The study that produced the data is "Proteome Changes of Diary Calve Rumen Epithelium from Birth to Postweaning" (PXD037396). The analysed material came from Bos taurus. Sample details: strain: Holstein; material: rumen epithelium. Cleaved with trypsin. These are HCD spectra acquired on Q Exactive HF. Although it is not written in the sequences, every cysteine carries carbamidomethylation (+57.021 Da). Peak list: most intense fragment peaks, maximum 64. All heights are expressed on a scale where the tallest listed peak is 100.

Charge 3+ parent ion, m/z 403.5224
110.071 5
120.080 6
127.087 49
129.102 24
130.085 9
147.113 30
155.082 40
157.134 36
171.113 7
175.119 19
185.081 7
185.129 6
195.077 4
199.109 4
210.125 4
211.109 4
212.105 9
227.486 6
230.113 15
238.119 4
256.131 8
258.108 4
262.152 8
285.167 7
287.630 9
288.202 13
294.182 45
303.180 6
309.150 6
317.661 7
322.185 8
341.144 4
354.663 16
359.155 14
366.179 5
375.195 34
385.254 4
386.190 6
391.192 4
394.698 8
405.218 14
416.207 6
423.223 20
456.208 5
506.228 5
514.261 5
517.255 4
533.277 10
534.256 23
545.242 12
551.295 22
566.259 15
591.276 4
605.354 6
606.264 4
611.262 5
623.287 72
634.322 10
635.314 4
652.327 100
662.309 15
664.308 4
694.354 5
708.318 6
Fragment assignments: y1+ +R = 175.119, y2+ +S = 262.152, y3+ +E = 391.192, y5+ +LC = 664.308, b2+ +RQ = 285.167, b3+ +M = 416.207
ID: RQMELCESR
Estimated confidence: 90%
Calculated monoisotopic mass: 1207.5438 Da | Precursor error: +1.3 ppm | Bond coverage: 6 of 8 | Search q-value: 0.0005 | From protein: Desmoplakin (DSP, E1BKT9) | Residues: 687-695 | Order not shown by the fragments: R1-Q2, L5-C6